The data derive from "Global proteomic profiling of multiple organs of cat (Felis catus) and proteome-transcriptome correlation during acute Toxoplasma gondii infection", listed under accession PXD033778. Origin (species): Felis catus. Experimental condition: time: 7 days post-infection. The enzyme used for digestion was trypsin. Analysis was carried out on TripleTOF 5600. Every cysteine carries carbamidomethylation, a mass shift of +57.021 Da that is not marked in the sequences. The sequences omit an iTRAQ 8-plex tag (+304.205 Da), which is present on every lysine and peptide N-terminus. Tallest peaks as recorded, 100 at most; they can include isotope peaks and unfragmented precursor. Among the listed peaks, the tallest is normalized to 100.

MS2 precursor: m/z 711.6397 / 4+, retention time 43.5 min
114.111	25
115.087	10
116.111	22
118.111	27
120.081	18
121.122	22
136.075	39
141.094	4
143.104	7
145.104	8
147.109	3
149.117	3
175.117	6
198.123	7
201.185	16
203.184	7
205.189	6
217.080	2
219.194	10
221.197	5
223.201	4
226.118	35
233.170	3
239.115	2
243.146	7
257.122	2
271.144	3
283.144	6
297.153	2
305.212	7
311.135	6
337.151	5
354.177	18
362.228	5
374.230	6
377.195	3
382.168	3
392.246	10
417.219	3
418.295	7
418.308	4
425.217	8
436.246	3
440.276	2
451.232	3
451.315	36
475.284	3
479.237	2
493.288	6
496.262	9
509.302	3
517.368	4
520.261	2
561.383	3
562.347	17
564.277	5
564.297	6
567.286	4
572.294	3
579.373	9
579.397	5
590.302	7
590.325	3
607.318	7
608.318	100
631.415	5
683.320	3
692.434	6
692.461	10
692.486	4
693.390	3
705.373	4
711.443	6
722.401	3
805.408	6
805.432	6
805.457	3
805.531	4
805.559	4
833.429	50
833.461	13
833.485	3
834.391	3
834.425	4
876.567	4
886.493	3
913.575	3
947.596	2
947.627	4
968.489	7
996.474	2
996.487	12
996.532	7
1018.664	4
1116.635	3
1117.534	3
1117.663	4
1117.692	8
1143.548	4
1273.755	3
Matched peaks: 451.315 y(1)+ +K, 579.373 y(2)+ +Q, 692.461 y(3)+ +L, 805.531 y(4)+ +I, 876.567 y(5)+ +A, 947.627 y(6)+ +A, 1018.664 y(7)+ +A, 392.246 b(1)+ +S, 493.288 b(2)+ +T, 608.318 b(3)+ +D, 705.373 b(4)+ +P, 833.429 b(5)+ +Q, 996.487 b(6)+ +Y, 1143.548 b(7)+ +F, 562.347 y(2)-NH3+, 475.284 b(2)-H2O+, 590.302 b(3)-H2O+, 805.432 a(5)+, 968.489 a(6)+, 198.123 int(PQ-CO), 217.080 int(TD), 226.118 int(PQ), 257.122 int(QQ), 283.144 int(YF-CO), 311.135 int(YF), 354.177 int(PQQ), 567.286 int(PQQAAA), 136.075 imm(Y), 305.212 cleaved tag, 114.111 reporter ion, 116.111 reporter ion, 118.111 reporter ion, 121.122 reporter ion
Candidate sequences:
1. STDPQYFLDTPQQAAAILQK (very high, 99%)
PTMs: only the fixed ones
Chemical formula: C114[13C]14H203N31[15N]2O39
Error: -1.0 ppm
Species: Felis catus
Measured neutral mass: 2842.530 Da